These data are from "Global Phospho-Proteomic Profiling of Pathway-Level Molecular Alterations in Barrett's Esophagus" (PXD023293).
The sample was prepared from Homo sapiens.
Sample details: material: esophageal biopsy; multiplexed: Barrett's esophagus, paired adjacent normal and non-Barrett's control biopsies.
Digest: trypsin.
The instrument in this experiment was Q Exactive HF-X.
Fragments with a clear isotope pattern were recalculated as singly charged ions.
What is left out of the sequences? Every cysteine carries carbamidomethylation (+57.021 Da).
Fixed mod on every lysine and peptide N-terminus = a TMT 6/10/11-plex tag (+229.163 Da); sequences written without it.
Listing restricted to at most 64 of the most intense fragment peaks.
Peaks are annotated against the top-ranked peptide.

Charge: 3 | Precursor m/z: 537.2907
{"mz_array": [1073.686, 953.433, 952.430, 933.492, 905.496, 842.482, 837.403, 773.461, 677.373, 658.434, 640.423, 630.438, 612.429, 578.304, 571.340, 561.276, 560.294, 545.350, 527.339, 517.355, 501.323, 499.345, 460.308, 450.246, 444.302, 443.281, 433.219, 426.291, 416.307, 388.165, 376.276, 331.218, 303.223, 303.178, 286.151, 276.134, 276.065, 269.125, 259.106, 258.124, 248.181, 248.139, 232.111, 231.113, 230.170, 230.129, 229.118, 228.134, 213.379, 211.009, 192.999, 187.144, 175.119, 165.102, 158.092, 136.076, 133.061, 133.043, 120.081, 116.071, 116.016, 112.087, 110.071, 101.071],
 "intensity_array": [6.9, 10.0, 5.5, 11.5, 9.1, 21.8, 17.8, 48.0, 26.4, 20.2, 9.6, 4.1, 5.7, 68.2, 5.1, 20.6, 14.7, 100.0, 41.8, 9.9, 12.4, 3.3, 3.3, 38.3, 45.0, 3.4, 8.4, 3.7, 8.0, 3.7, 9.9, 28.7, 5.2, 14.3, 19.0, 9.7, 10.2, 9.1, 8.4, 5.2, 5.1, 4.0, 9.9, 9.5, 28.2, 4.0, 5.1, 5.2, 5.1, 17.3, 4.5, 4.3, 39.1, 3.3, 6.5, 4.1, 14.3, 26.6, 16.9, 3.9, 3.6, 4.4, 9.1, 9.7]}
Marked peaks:
175.119 → y1
303.178 → y2
450.246 → y3
578.304 → y4
677.373 → y5
837.403 → y6
952.430 → y7
331.218 → b1
444.302 → b2
545.350 → b3
658.434 → b4
773.461 → b5
933.492 → b6
158.092 → y1-17
286.151 → y2-17
433.219 → y3-17
560.294 → y4-18
561.276 → y4-17
426.291 → b2-18
527.339 → b3-18
640.423 → b4-18
303.223 → a1
416.307 → a2
517.355 → a3
630.438 → a4
905.496 → a6
228.134 → int. VQ
229.118 → int. ID
248.139 → int. QF-28
276.065 → int. DC
276.134 → int. QF
388.165 → int. CVQ
101.071 → immonium Q
112.087 → immonium R-17
120.081 → immonium F
133.043 → immonium C(cam)
230.170 → intact tag
Proposed sequence: TLTIDCVQFQR
Match probability: 0.99
Mods: only the fixed ones
Source protein: Carnitine O-palmitoyltransferase 2, mitochondrial (CPT2, P23786)
Protein positions: 440-450
Observed mass: 1608.850 Da
Order not shown by the fragments: none